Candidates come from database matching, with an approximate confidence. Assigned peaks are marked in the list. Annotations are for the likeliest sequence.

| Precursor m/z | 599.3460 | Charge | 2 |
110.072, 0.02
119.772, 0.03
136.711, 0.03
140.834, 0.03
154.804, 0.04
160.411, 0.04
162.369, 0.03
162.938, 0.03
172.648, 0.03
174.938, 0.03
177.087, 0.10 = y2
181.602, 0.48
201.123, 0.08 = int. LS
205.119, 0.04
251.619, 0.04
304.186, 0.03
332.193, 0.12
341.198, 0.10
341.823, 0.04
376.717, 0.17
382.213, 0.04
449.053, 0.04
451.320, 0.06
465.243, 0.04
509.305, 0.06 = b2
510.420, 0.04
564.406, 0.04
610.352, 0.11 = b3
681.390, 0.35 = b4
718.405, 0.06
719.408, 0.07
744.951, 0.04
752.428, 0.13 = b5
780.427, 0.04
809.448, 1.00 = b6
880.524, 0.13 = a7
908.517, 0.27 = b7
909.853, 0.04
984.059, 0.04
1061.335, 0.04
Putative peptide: (tmtpro)-GFTAAGVLSA, almost certain
Source protein: Pyrroline-5-carboxylate reductase 2 (Pycr2, Q922Q4)
Protein positions: 18-27
Species: Mus musculus
Order not shown by the fragments: G1-F2, S9-A10

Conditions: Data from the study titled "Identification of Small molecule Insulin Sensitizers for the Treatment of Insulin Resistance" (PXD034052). Sample: Mus musculus. The study develops a luminescence-based high-throughput assay for GLUT4 translocation and identifies a small-molecule insulin sensitizer that acts through Unc119 proteins, independently of PPAR. Proteomics samples were TMTpro 16-plex labelled, pooled and fractionated, so each run holds a mix of conditions. Recorded for this sample: multiplex: pooled TMTpro-16plex channels of mixed experimental conditions. Cleavage enzyme: trypsin. Spectra were acquired by HCD fragmentation; the instrument was Orbitrap Eclipse.